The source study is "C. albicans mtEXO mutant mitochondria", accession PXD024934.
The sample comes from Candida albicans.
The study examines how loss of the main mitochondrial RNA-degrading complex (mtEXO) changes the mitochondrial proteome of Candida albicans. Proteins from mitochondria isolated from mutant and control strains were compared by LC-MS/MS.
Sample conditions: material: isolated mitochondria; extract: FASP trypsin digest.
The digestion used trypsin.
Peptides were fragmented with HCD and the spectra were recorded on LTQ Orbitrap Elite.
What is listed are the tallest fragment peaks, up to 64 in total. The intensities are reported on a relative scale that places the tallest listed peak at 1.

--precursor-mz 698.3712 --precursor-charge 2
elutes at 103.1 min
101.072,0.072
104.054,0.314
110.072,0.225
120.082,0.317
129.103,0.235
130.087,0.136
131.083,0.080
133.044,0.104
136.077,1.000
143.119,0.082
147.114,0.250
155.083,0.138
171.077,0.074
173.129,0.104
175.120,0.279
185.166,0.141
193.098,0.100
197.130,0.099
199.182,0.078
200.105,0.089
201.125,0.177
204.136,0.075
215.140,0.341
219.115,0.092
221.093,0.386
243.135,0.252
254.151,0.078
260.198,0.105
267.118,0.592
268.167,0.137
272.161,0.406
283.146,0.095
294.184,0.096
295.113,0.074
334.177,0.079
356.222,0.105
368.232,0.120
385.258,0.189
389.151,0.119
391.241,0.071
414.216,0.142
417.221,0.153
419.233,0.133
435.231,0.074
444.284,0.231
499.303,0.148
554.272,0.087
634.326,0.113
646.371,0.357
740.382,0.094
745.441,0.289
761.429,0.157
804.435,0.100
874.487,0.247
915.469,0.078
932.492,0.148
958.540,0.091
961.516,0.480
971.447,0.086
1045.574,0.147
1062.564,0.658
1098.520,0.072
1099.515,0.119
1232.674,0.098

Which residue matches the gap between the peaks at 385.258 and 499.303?
With a residue mass of 114.043, asparagine (N) matches the gap of 114.045.

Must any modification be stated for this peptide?
No modification to report.

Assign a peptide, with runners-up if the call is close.
YGITSEVFNPIR
Match confidence: almost certain
Could also be: n/a

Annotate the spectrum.
imm. F 120.08
imm. Y 136.08
y(1) 175.12
a(2) 193.10
int IT-18 197.13
int IT 215.14
b(2) 221.09
int GIT-18 254.15
int GIT 272.16
b(3) 334.18
y(3)-17 368.23
y(3) 385.26
b(4) 435.23
y(4) 499.30
y(5) 646.37
y(6) 745.44
y(7) 874.49
y(8) 961.52
y(9) 1062.56
y(11) 1232.67

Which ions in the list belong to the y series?
y1, y3, y4, y5, y6, y7, y8, y9 and y11.

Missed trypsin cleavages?
No site was missed.